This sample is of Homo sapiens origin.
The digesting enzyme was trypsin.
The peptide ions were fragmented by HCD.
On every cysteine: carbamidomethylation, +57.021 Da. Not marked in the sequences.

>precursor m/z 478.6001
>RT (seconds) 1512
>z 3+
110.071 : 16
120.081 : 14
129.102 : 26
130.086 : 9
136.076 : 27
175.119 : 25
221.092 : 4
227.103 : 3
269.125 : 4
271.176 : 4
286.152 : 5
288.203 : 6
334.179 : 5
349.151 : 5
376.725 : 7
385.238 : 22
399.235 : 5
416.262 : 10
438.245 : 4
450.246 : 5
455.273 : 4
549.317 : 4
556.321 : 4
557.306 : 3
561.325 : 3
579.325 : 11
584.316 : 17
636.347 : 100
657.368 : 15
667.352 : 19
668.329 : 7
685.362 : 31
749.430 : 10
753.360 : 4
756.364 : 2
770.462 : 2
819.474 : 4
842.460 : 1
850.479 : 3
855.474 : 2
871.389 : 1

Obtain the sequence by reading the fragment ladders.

With m/z 478.6001 and charge 3+, the precursor has a neutral mass of 1432.778 Da.

In the y series, reading runs from the C-terminus and begins at water plus a proton (19.018):
y1 175.119: +156.101 = R
y2 288.203: +113.084 = L/I
y3 416.262: +128.059 = Q
y4 579.325: +163.063 = Y
y5 636.347: +57.022 = G
y6 749.430: +113.083 = L/I
y7 850.479: +101.049 = T
The whole peptide (MH+) lies 583.31 above the last y ion, matching residues left unassigned

b series, N-terminal residue first, counted from a proton (1.007):
b2 286.152: +285.145 = possibly E + R, or V + W
b3 399.235: +113.083 = L/I
b5 584.316: +185.081 = possibly A + N, or G + Q
b6 685.362: +101.046 = T
b8 855.474: +170.112 = possibly A + V, or G + L/I

These steps get as far as <285.145>L<185.081>TLGYQLR, leaving the gaps open. I and L are not distinguished.

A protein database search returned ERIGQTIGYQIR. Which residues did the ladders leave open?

285.145 = ER (calculated 285.144)
185.081 = GQ (calculated 185.080)
Total: 1432.779 Da calculated, 1432.778 Da from the precursor.

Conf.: secure, 99%
Interpreted peaks: {"imm(Y)": 136.08, "y1": 175.12, "internal-GY": 221.09, "b2-NH3": 269.13, "y2-NH3": 271.18, "b2": 286.15, "y2": 288.20, "b6-H2O++": 334.18, "internal-GYQ": 349.15, "b3": 399.24, "y3": 416.26, "b4-H2O": 438.25, "internal-RIGQ": 455.27, "a5": 556.32, "y4": 579.33, "b5": 584.32, "y5": 636.35, "a6": 657.37, "b6-H2O": 667.35, "b6": 685.36, "y6": 749.43, "y7": 850.48, "b8": 855.47}